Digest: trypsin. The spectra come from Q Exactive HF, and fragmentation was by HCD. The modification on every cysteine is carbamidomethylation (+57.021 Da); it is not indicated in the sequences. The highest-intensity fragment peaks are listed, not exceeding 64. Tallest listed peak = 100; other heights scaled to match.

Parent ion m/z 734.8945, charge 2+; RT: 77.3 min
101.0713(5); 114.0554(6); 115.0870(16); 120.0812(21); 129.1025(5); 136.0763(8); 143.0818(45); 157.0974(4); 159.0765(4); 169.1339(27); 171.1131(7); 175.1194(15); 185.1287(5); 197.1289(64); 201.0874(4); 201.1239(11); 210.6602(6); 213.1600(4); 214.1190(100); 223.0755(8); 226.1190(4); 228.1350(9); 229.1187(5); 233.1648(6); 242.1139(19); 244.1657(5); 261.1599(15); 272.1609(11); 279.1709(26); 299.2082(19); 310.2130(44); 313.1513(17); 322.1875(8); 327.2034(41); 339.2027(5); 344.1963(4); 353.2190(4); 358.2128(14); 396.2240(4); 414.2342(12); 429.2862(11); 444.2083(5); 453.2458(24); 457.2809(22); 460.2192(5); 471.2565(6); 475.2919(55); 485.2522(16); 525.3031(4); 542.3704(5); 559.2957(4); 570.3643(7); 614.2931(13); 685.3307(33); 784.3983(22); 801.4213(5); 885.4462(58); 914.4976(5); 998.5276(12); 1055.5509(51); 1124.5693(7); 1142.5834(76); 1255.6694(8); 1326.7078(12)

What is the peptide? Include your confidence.
(+43.01)-VALSGLTVAEYFR (90%)

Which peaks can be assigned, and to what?
115.0870 = a1; 120.0812 = immonium F; 136.0763 = immonium Y; 143.0818 = b1; 171.1131 = int GL; 175.1194 = y1; 185.1287 = int AL; 201.0874 = int AE; 201.1239 = int LS; 214.1190 = b2; 272.1609 = int ALS; 299.2082 = a3; 322.1875 = y2; 327.2034 = b3; 396.2240 = b4-H2O; 414.2342 = b4; 453.2458 = b5-H2O; 471.2565 = b5; 485.2522 = y3; 614.2931 = y4; 685.3307 = y5; 784.3983 = y6; 885.4462 = y7; 998.5276 = y8; 1055.5509 = y9; 1124.5693 = y10-H2O; 1142.5834 = y10; 1255.6694 = y11; 1326.7078 = y12

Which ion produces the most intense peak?
m/z 214.1190 is assigned as b2, that is, the first 2 residues (VA), charge 1+.

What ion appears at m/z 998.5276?
mz=998.5276; ion=y8; description=the last 8 residues (LTVAEYFR), charge 1+

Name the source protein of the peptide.
ATP synthase subunit beta (LOC116305101, A0A6P8IV21, Actinia tenebrosa), residues 310 to 322.